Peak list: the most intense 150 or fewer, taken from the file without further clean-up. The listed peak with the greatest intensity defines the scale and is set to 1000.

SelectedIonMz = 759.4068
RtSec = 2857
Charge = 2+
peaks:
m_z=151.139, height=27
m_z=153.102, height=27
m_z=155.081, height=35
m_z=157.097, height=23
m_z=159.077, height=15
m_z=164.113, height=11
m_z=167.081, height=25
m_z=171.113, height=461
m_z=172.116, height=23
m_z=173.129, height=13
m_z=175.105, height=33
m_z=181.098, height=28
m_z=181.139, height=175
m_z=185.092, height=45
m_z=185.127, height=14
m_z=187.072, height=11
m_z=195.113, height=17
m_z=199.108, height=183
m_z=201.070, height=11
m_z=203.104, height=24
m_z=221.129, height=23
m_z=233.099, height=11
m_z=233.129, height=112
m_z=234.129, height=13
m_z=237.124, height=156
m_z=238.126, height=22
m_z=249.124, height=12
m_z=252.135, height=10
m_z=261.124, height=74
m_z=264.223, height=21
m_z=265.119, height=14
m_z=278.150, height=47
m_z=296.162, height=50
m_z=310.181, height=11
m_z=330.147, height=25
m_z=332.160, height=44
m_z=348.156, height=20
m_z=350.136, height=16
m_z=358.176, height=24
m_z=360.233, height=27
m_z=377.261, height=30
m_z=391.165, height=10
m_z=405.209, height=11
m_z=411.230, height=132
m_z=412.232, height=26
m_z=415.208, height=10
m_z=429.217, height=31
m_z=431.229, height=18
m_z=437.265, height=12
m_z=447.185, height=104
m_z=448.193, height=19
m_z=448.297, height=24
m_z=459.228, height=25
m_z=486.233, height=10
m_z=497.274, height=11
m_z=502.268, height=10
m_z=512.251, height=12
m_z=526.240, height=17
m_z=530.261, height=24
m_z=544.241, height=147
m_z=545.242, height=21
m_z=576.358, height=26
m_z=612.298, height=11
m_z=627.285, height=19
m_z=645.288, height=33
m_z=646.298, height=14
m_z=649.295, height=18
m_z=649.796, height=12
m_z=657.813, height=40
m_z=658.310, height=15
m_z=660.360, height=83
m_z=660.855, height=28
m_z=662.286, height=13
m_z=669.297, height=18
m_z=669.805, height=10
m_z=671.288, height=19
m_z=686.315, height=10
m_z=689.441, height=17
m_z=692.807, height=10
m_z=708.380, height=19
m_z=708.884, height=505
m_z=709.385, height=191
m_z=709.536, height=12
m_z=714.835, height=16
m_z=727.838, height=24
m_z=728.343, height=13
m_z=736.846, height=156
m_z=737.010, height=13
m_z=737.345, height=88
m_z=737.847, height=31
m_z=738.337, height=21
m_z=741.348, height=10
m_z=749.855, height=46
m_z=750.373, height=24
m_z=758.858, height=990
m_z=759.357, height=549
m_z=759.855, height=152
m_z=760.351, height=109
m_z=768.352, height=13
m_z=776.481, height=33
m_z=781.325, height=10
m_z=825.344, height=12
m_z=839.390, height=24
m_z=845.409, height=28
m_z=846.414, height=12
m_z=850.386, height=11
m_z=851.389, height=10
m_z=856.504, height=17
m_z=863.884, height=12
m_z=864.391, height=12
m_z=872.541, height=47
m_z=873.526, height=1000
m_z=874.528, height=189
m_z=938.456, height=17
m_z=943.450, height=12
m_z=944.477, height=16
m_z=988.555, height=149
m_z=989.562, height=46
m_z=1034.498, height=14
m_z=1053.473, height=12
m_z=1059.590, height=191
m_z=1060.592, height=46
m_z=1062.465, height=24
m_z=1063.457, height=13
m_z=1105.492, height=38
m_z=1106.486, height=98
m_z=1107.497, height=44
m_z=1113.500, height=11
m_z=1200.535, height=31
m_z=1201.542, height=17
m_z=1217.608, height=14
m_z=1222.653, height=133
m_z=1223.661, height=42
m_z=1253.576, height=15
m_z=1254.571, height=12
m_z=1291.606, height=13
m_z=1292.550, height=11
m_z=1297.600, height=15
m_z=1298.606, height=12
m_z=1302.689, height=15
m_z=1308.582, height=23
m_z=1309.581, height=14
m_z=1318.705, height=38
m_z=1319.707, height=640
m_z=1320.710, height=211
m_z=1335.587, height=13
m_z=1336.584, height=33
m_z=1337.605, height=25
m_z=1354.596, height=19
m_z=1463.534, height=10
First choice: TPPYADPSLQAPVR(+6) (prob. 99%)
Mods: a heavy SILAC label on R14
Precursor error: +0.6 ppm
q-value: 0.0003
From protein: Transcription factor p65 (RELA, Q04206)
Protein positions: 254-267
Precursor neutral mass: 1516.799 Da
Order taken from the database: P7-S8, P12-V13
Fragment annotation: 873.526 = y8 | 1319.707 = y12 | 708.884 = y13++ | 171.113 = a2 | 1320.710 = y12 isotope | 709.385 = y13++ isotope | 1059.590 = y10 | 874.528 = y8 isotope | 199.108 = b2 | 181.139 = y1 | 988.555 = y9 | 544.241 = internal PPYAD | 1222.653 = y11 | 233.129 = internal PY-CO | 447.185 = internal PYAD | 660.360 = y12++ | 261.124 = internal PY | 296.162 = b3 | 278.150 = b3-H2O | 1060.592 = y10 isotope | 989.562 = y9 isotope | 185.092 = internal PS | 332.160 = internal PYA | 1223.661 = y11 isotope | 645.288 = b6 | 429.217 = internal PPYA | 377.261 = y3 | 181.098 = b2-H2O | 360.233 = y3-NH3 | 576.358 = y5 | 167.081 = internal PS-H2O | 459.228 = b4 | 448.297 = y4 | 358.176 = internal PPY | 530.261 = b5 | 157.097 = internal PS-CO | 172.116 = a2 isotope | 545.242 = internal PPYAD isotope | 448.193 = internal PYAD isotope | 431.229 = a4 | 856.504 = y8-NH3 | 689.441 = y6 | 195.113 = internal PP | 350.136 = internal YAD | 1302.689 = y12-NH3 | 159.077 = internal AD-CO | 512.251 = b5-H2O | 437.265 = y8++ | 164.113 = y1-NH3 | 187.072 = internal AD | 497.274 = internal PSLQA | 502.268 = a5

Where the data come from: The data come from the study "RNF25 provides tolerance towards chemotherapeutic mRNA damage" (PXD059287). The sample is from Homo sapiens. Proteins were proteolysed with trypsin. Fragmentation: HCD; instrument: Q Exactive Plus.